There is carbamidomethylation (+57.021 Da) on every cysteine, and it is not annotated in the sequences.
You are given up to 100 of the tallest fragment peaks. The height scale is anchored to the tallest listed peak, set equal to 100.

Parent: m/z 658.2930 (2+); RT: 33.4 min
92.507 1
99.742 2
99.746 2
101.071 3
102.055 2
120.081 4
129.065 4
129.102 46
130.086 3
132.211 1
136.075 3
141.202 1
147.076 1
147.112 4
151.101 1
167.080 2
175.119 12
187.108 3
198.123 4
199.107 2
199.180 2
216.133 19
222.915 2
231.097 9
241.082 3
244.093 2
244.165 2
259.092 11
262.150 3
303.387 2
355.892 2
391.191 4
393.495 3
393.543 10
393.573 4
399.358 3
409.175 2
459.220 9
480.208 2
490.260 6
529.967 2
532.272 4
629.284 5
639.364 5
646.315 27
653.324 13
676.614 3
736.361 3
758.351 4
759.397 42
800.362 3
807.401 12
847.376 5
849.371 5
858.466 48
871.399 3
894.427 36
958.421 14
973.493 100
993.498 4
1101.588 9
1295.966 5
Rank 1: EEVSAM[Oxidation]YVESR, probability 0.99
Mods: oxidation on M6 | Elemental formula: C54H86N14O22S | Mass error: -3.6 ppm | Bonds covered: 9 of 10 | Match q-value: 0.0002 | Order not shown by the fragments: none
Explained peaks:
175.119,y1
262.150,y2
391.191,y3
490.260,y4
653.324,y5
800.362,y6
871.399,y7
958.421,y8
259.092,b2
736.361,y6-CH4SO
807.401,y7-CH4SO
894.427,y8-CH4SO
993.498,y9-CH4SO
241.082,b2-H2O
102.055,a1
231.097,a2
136.075,imm(Y)
Looks chimeric with: GASKDVLNEVER [z=2] - b2 129.065, b5 459.220, y4 532.272, y5 646.315, y6 759.397, y7 858.466, y8 973.493, y9 1101.588

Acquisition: Taxon: Schistosoma mansoni. Sample conditions: material: esophageal fragment of adult worm; time: adult, 45 days after mouse infection. For digestion, trypsin was used. Instrument used: Q Exactive HF.